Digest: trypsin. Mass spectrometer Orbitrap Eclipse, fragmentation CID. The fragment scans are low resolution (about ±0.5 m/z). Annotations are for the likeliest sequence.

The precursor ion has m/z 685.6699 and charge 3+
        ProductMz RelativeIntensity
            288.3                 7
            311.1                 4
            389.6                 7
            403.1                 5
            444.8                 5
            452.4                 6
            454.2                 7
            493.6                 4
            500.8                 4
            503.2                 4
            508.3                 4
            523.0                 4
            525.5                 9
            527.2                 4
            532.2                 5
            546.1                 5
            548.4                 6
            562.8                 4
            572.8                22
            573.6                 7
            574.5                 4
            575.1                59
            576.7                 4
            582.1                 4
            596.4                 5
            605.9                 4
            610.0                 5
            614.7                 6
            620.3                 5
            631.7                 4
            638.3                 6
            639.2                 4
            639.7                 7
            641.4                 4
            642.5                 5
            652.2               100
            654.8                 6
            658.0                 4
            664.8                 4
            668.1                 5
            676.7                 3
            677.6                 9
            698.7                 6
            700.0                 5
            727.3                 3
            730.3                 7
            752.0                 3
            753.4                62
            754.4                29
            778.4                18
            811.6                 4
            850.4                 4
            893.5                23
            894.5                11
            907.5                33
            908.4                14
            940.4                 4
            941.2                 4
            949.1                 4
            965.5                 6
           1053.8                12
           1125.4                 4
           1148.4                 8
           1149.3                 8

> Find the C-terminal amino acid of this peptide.
That is arginine (R).

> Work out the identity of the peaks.
y_2 +LR 288.3
y_6 778.4
y_7 +D 893.5
y_10^2 +PSA 575.1
y_12^2 +PG 652.2
b_1 +[TMTpro]-F 452.4
b_3 +WD 753.4
b_5 +PG 907.5
b_8-18^2 572.8
b_3+i 754.4
y_7+i 894.5
b_5+i 908.4

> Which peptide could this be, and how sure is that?
[TMTpro]-FWDPGPSADPFMDLR
Certainty: 99%

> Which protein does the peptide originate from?
ATP-binding cassette sub-family A member 7 (Abca7, Q91V24), residues 480 to 494.

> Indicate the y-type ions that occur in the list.
y2, y6, y7, y10 and y12.

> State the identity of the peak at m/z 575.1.
Ion y_10^2 is the peak at m/z 575.1: the last 10 residues (PSADPFMDLR), charge 2+.

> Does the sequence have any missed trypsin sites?
No site was missed.